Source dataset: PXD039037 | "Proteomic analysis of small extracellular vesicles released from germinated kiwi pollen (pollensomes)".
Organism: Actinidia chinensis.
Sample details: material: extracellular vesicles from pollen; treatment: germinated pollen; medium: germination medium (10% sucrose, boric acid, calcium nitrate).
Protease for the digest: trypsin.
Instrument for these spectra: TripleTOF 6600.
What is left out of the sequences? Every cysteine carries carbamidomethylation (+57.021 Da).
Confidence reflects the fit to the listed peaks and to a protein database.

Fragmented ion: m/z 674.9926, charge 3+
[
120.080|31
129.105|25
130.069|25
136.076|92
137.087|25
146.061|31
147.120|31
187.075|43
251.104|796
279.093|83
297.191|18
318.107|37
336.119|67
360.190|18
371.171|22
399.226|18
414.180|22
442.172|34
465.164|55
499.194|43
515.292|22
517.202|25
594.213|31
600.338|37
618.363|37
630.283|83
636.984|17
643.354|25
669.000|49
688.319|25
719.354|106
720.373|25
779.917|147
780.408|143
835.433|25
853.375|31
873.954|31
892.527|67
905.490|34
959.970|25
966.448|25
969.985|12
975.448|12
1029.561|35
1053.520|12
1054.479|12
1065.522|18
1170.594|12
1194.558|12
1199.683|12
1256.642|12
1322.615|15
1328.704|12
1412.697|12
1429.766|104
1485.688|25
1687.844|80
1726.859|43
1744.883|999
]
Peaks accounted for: [(892.527, "y_7"), (1029.561, "y_8 +H"), (515.292, "y_8 2+"), (1199.683, "y_10 +GL"), (600.338, "y_10 2+"), (1328.704, "y_11 +E"), (1429.766, "y_12 +T"), (779.917, "y_13 2+ +E"), (1687.844, "y_14 +E"), (1744.883, "y_15 +G"), (279.093, "b_2 +DY"), (336.119, "b_3 +G"), (465.164, "b_4 +E"), (594.213, "b_5 +E"), (835.433, "y_14-H2O 2+"), (1726.859, "y_15-H2O"), (318.107, "b_3-H2O"), (251.104, "a_2"), (669.000, "parent-H2O 3+"), (136.076, "imm. Y")]
Call: DYGEETEGLHIVQEYIK (0.99)
Elemental formula: C90H135N21O32; Mass error: -1.1 ppm; Bond coverage: 8 of 16; Neutral mass: 2021.956 Da